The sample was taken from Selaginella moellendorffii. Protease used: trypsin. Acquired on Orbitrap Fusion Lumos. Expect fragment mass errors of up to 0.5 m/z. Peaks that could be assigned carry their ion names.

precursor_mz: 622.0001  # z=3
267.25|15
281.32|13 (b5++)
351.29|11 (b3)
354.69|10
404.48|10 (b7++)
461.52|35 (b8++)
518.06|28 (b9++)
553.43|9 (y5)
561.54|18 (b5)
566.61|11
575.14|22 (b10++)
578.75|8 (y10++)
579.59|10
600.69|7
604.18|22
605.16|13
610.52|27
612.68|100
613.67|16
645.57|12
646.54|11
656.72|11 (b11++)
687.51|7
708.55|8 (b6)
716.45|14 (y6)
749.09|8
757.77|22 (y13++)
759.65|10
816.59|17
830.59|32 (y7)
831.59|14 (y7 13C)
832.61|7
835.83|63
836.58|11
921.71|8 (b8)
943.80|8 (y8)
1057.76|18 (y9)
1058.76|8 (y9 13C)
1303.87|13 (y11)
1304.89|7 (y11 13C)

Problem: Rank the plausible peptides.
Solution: RGHPIFVNLNYGTTFK
Chance of being right: 0.99

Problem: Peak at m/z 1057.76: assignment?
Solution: mz=1057.76; ion=y9; description=the last 9 residues (NLNYGTTFK), charge 1+